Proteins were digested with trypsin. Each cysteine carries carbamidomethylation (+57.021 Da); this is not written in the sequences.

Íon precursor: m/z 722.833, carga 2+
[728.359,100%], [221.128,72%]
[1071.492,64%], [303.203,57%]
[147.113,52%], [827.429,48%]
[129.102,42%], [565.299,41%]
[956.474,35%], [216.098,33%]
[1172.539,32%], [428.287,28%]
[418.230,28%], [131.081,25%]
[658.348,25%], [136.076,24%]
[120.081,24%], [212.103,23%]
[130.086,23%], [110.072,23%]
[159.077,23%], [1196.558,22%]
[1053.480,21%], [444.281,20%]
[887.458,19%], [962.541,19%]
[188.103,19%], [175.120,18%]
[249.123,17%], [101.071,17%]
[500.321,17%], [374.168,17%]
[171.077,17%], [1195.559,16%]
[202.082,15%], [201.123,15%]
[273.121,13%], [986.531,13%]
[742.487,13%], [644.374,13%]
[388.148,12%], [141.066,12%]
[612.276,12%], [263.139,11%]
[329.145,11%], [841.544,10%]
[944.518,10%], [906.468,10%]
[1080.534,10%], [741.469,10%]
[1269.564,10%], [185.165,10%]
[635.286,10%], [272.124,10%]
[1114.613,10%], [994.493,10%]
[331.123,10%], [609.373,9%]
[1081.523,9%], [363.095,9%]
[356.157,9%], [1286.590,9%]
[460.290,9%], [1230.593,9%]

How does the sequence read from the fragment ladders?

Charge 2+ and m/z 722.833 put the neutral mass of the precursor at 1443.651 Da.

Reading the y ions from the C-terminus, with water plus a proton (19.018) as the start:
y1 147.113: +128.095 = K
y 303.203: +156.090 = a gap consistent with R, or G + V
y 418.230: +115.027 = D
y 565.299: +147.069 = F
y 728.359: +163.060 = Y
y 827.429: +99.070 = V
y 956.474: +129.045 = E
y 1071.492: +115.018 = perhaps D
y 1172.539: +101.047 = T
y 1286.590: +114.051 = N
Subtract the last y ion from the whole peptide (MH+): 158.07 = a gap consistent with A + S, or G + T

Series: b; read from: N-terminus; start: a proton (1.007):
b2 159.077: +158.070 = a gap consistent with A + S, or G + T
b3 273.121: +114.044 = N
b4 374.168: +101.047 = T

That gives [158.070 Da]NT[115.018 Da]EVYFD[156.090 Da]K; these steps do not settle the rest.

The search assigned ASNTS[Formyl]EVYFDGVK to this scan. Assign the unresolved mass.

AS accounts for the 158.070 gap (calc. 158.069).
S[Formyl] accounts for the 115.018 gap (calc. 115.027).
GV accounts for the 156.090 gap (calc. 156.090).
Total: 1443.652 Da calculated, 1443.651 Da from the precursor.

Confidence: 90%
Labelled peaks: y6 (728.359); y9 (1071.492); y3 (303.203); y1 (147.113); y7 (827.429); y1-H2O (129.102); y5 (565.299); y8 (956.474); NT internal (216.098); y10 (1172.539); y4 (418.230); a2 (131.081); imm(Y) (136.076); imm(F) (120.081); y1-NH3 (130.086); b2 (159.077); y9-H2O (1053.480); NT-CO internal (188.103); b4 (374.168); SN internal (202.082); b3 (273.121); b2-H2O (141.066); VY internal (263.139); y11-NH3 (1269.564); y11-NH3 2+ (635.286); DGV internal (272.124); NTS[Formyl] internal (331.123); b4-H2O (356.157); y11 (1286.590)